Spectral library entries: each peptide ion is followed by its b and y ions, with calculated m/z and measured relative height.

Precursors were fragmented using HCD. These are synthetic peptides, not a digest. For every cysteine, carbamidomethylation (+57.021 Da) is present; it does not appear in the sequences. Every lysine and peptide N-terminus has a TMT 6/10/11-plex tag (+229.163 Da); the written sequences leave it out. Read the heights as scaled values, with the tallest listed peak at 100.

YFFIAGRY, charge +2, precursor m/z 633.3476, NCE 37
182.081 11 y1+
338.182 2 y2+
393.234 35 b1+
395.204 5 y3+
466.241 11 y4+
540.302 48 b2+
542.811 18 b7++
579.325 11 y5+
687.370 100 b3+
726.393 22 y6+
800.454 60 b4+
871.492 34 b5+
873.462 58 y7+
928.513 18 b6+

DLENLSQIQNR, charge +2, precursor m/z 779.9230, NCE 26
175.119 55 y1+
289.162 14 y2+
345.197 100 b1+
417.220 21 y3+
458.281 39 b2+
530.305 17 y4+
587.324 69 b3+
658.363 14 y5+
701.367 57 b4+
745.395 52 y6+
814.451 56 b5+
858.479 23 y7+
901.483 30 b6+
972.522 64 y8+
1029.541 59 b7+
1101.565 38 y9+
1142.625 52 b8+
1214.649 65 y10+
1270.684 21 b9+
1384.727 30 b10+

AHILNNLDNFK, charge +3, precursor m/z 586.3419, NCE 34
262.176 5 y2++
276.179 29 b3++
301.207 9 b1+
332.721 22 b4++
376.276 95 y1+
389.742 59 b5++
438.266 100 b2+
446.764 73 b6++
503.306 22 b7++
523.344 46 y2+
551.350 57 b3+
560.819 11 b8++
617.841 5 b9++
637.387 49 y3+
664.434 29 b4+
752.414 75 y4+
778.477 14 b5+
865.498 13 y5+
892.520 8 b6+
979.541 4 y6+
1093.584 4 y7+

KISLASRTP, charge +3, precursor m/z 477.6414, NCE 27
116.071 64 y1+
217.118 26 y2+
294.218 49 b1++
350.760 51 b2++
394.276 66 b3++
450.818 100 b4++
460.251 11 y4+
486.336 45 b5++
529.852 17 b6++
531.289 40 y5+
587.428 13 b1+
644.373 26 y6+
731.405 28 y7+
844.489 15 y8+

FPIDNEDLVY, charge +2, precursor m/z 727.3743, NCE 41
182.081 11 y1+
281.150 5 y2+
377.239 91 b1+
474.291 17 b2+
587.375 58 b3+
702.402 77 b4+
816.445 30 b5+
945.488 10 b6+
1060.515 100 b7+
1173.599 4 b8+

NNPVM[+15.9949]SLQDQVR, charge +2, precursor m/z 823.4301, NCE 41
175.119 86 y1+
274.187 10 y2+
344.213 85 b1+
402.246 100 y3+
458.256 98 b2+
517.273 10 y4+
555.309 23 b3+
645.331 9 y5+
654.377 33 b4+
758.416 27 y6+
845.448 22 y7+
888.445 9 b6+
1001.529 3 b7+